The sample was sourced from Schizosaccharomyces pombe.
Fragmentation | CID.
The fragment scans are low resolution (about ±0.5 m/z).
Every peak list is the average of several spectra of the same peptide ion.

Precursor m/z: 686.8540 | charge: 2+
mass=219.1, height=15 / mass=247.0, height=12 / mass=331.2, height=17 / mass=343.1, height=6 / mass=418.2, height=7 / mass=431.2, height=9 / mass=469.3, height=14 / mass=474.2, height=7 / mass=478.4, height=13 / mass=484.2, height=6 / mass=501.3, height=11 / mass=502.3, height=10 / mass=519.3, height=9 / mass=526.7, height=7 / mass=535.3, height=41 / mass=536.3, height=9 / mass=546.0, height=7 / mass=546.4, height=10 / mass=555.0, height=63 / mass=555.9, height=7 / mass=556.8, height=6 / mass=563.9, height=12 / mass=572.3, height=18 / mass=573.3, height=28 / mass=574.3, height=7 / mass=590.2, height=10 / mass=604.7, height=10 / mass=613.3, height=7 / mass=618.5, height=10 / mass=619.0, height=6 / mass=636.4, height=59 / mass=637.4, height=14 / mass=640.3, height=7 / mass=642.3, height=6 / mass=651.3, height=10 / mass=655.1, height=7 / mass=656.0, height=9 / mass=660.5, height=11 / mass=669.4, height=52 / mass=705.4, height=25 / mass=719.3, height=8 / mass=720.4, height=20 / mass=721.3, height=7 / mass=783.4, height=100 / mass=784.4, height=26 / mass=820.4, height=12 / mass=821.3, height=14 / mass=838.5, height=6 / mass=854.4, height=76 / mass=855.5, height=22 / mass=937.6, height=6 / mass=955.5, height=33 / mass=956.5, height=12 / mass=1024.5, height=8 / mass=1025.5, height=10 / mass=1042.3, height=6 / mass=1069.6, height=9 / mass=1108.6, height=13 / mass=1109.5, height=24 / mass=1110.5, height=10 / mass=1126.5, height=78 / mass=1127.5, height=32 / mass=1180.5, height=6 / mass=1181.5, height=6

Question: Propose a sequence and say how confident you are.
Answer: FVGNTAFTGFGVR, confident, 99%

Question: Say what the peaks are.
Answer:
| m/z | ion |
|---|---|
| 783.4 | y7 |
| 1126.5 | y11 |
| 854.4 | y8 |
| 555.0 | y11-H2O 2+ |
| 636.4 | y6 |
| 535.3 | y5 |
| 955.5 | y9 |
| 1127.5 | y11 isotope |
| 573.3 | b6-NH3 |
| 784.4 | y7 isotope |
| 1109.5 | y11-NH3 |
| 855.5 | y8 isotope |
| 720.4 | b7-NH3 |
| 572.3 | b6-H2O |
| 331.2 | y3 |
| 219.1 | a2 |
| 821.3 | b8-NH3 |
| 637.4 | y6 isotope |
| 478.4 | y4 or y9 2+ |
| 956.5 | y9 isotope |
| 247.0 | b2 |
| 820.4 | b8-H2O |
| 563.9 | y11 2+ |
| 501.3 | b5-H2O |
| 590.2 | b6 |
| 1110.5 | y11-NH3 isotope |
| 1025.5 | b10-NH3 |
| 1069.6 | y10 |
| 519.3 | b5 |
| 536.3 | y5 isotope |
| 719.3 | b7-H2O |
| 1024.5 | b10-H2O |
| 574.3 | b6-NH3 isotope |
| 418.2 | b4 |
| 613.3 | y12 2+ |
| 721.3 | b7-NH3 isotope |
| 838.5 | b8 |
| 1181.5 | b12-NH3 |
| 1180.5 | b12-H2O |
| 937.6 | y9-H2O |

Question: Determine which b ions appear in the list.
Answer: b2, b4, b5, b6 and b8.

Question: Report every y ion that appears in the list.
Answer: y3, y5, y6, y7, y8, y9, y10, y11 and y12.